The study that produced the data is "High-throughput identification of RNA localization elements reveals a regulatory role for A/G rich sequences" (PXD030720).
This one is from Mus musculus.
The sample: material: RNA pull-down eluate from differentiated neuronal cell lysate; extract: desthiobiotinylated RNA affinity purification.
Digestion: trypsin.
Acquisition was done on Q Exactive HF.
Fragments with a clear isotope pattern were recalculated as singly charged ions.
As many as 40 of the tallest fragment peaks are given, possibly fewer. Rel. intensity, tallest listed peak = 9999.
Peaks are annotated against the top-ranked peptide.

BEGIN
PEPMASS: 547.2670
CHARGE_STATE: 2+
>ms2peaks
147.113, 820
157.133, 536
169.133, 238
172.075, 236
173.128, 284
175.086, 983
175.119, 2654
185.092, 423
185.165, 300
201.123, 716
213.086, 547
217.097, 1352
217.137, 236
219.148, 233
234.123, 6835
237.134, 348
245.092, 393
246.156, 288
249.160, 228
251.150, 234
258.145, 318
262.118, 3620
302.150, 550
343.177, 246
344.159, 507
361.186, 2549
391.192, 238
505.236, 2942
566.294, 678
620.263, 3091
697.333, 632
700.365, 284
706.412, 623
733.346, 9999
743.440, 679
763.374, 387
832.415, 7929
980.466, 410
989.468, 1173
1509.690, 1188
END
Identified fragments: [(175.12, "y1"), (234.12, "a2"), (245.09, "b2-NH3"), (262.12, "b2"), (343.18, "b3-H2O"), (344.16, "b3-NH3"), (361.19, "b3"), (391.19, "y3"), (505.24, "y4"), (620.26, "y5"), (733.35, "y6"), (832.42, "y7")]
Shortlist:
* NFVLDNTDR (99%)
Error: -0.5 ppm; Intensity explained: 73%; Bonds covered: 6 of 8; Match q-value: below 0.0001; Order not shown by the fragments: N1-F2, T7-D8